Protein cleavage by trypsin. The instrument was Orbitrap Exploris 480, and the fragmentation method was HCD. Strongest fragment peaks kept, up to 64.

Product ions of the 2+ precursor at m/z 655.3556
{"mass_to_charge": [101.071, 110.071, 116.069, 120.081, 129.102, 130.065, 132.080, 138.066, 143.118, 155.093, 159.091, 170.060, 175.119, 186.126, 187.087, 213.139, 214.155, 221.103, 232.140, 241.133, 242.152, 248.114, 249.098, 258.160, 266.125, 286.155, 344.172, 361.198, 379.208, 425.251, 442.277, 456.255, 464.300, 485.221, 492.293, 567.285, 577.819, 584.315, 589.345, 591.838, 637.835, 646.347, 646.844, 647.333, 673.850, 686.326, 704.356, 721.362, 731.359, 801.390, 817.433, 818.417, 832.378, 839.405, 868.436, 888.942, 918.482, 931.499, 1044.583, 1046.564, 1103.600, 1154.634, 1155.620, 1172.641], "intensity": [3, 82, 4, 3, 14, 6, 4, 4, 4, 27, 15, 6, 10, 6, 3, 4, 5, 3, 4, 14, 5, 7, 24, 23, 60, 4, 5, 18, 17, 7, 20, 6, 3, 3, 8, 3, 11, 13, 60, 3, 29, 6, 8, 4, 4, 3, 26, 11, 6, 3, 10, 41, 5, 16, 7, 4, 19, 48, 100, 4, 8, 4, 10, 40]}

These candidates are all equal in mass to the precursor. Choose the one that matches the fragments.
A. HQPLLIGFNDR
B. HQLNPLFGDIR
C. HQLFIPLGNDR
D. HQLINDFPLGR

D. Counting the matched b and y ions gives 6 for A, 6 for B, 7 for C and 13 for D.

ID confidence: very strong, 99%
Fragment annotation: 101.071 is immonium Q | 110.071 is immonium H | 120.081 is immonium F | 175.119 is y1 | 214.155 is internal-QL-CO | 232.140 is y2 | 242.152 is internal-QL | 248.114 is b2-H2O | 249.098 is b2-NH3 | 266.125 is b2 | 344.172 is y6-NH3++ | 361.198 is b3-H2O | 379.208 is b3 | 425.251 is y4-NH3 | 442.277 is y4 | 464.300 is a4 | 492.293 is b4 | 577.819 is y10-H2O++ | 589.345 is y5 | 646.347 is precursor-H2O++ | 646.844 is precursor-NH3++ | 721.362 is b6 | 801.390 is y7-NH3 | 818.417 is y7 | 868.436 is b7 | 931.499 is y8 | 1044.583 is y9 | 1154.634 is y10-H2O | 1155.620 is y10-NH3 | 1172.641 is y10